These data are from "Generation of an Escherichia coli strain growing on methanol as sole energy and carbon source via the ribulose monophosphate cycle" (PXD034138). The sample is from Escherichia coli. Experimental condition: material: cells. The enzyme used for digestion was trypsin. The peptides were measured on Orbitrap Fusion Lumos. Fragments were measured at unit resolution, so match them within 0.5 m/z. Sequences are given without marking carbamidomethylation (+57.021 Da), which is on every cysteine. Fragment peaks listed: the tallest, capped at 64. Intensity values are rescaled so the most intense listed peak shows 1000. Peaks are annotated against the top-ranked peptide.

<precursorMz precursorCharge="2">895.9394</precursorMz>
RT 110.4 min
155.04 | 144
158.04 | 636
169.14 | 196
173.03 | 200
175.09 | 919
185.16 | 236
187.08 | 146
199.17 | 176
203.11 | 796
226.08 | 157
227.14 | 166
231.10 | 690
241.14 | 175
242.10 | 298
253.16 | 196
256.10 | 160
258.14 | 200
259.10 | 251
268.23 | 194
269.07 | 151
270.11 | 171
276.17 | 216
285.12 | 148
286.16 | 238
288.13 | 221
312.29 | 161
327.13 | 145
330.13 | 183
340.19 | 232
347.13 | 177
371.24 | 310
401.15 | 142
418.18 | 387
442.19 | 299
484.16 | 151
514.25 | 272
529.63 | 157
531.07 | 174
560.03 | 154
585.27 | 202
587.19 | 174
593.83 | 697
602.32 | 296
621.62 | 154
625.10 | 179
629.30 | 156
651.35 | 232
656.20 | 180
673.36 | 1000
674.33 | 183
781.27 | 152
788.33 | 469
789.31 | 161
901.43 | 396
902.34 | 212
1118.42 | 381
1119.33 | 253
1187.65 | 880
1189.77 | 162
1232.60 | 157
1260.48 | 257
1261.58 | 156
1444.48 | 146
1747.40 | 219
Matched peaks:
| m/z | ion |
|---|---|
| 175.09 | y1 +R |
| 276.17 | y2 +T |
| 347.13 | y3 +A |
| 418.18 | y4 +A |
| 602.32 | y6 +AI |
| 673.36 | y7 +A |
| 788.33 | y8 +D |
| 901.43 | y9 +I |
| 593.83 | y11^2 +ER |
| 651.35 | y12^2 +D |
| 231.10 | b2 +TE |
| 288.13 | b3 +G |
| 1118.42 | b10 |
| 1260.48 | b12 +AA |
| 1444.48 | b14 +IA |
| 158.04 | y1-NH3 |
| 258.14 | y2-H2O |
| 259.10 | y2-NH3 |
| 330.13 | y3-NH3 |
| 401.15 | y4-NH3 |
| 514.25 | y5-NH3 |
| 585.27 | y6-NH3 |
| 442.19 | y9-H2O^2 |
| 270.11 | b3-H2O |
| 587.19 | b6-H2O |
| 203.11 | a2 |
| 674.33 | y7 M+1 |
| 789.31 | y8 M+1 |
| 902.34 | y9 M+1 |
| 1119.33 | b10 M+1 |
| 1261.58 | b12 M+1 |
Assignment: TEGSDDERIDAAIAATR
Assignment confidence: highly likely
PTMs: none; Formula: C71H119N23O31; Calculated mass: 1789.8442 Da; Share of listed intensity explained: 62%; Backbone bonds with an ion: 13 of 16; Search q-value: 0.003; Protein's organism: Escherichia coli; Order taken from the database: T1-E2, S4-D5, E7-R8